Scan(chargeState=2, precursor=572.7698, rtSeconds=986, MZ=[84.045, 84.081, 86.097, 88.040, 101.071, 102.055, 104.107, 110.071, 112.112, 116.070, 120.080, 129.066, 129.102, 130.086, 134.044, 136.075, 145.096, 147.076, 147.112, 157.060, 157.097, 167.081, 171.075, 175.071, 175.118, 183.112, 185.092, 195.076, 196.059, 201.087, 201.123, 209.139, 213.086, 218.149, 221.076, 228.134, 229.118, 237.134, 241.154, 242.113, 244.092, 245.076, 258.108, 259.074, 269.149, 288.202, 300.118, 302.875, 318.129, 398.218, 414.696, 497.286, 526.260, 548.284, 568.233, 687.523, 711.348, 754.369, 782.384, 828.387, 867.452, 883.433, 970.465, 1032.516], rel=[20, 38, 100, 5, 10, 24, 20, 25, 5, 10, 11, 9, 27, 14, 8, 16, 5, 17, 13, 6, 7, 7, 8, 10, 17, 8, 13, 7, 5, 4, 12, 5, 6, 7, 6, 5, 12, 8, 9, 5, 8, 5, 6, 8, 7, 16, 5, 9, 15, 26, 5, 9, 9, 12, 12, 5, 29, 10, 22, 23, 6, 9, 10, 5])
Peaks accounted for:
ion	m/z
y1 +R	175.118
y2 +L	288.202
y4 +ME	548.284
y5 +Y	711.348
y6 +A	782.384
y7 +T	883.433
y8 +S	970.465
b2 +SS	175.071
b2-18	157.060
b3-18	244.092
a2	147.076
imm E-18	84.045
imm L/I	86.097
imm E	102.055
imm Y	136.075
Shortlist:
  SSSTAYMELR (85%)
  other (15%)
PTMs: none | Calculated mass: 1143.5230 Da | Order not fixed by the main ion series: M7-E8

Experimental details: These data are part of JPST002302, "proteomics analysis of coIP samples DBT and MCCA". Sample: Mus musculus. Conditions of this sample: treatment: anti-MCCA antibody pull-down. Digest: trypsin. Instrument = Q Exactive; fragmentation = HCD.